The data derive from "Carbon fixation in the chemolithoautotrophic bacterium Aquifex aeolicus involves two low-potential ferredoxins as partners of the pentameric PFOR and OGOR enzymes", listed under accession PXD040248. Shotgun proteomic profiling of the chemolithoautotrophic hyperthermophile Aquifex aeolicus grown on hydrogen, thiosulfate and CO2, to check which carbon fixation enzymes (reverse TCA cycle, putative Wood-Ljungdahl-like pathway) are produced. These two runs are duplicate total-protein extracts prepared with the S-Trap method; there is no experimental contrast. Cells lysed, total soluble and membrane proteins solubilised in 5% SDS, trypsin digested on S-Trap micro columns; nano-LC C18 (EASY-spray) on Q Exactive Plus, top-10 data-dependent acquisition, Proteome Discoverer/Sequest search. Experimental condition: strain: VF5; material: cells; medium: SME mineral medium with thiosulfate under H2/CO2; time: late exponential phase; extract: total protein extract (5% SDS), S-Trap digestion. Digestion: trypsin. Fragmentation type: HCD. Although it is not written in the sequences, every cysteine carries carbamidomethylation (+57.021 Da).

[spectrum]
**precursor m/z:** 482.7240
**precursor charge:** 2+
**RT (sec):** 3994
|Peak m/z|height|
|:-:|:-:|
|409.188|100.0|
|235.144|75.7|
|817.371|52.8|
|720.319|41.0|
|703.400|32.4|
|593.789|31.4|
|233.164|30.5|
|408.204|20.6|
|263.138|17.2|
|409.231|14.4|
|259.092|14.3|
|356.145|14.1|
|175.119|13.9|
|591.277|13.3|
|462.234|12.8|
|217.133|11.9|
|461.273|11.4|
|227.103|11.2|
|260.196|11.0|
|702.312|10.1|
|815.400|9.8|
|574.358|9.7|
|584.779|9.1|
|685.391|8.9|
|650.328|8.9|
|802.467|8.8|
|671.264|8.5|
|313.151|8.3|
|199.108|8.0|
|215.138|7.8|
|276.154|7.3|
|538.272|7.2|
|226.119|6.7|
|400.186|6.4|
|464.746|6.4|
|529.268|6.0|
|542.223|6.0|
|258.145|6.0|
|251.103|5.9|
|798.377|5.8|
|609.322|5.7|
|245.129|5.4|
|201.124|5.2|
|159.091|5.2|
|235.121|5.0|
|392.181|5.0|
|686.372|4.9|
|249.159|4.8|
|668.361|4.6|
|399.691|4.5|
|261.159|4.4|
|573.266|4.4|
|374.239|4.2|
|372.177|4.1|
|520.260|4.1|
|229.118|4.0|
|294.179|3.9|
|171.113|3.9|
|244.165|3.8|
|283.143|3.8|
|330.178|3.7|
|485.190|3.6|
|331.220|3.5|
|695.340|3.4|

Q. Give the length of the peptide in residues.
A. Peptide length = 7 residues.

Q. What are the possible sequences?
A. FPEEWEK (prob. 0.99)

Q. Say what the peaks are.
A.
159.09 → immonium W
217.13 → a2
245.13 → b2
258.15 → y2-H2O
276.15 → y2
356.15 → internal-PEE
400.19 → y6-H2O^2
409.19 → y6^2
462.23 → y3
542.22 → internal-PEEW
573.27 → y4-H2O
591.28 → y4
671.26 → internal-PEEWE
702.31 → y5-H2O
720.32 → y5
817.37 → y6
Probable co-eluting peptide: YVELSNKI, charge 2, m/z 483.27; its peaks: y2 260.20, b2 263.14, y3 374.24, b3 392.18, y4 461.27, y5 574.36, y6 703.40, y7 802.47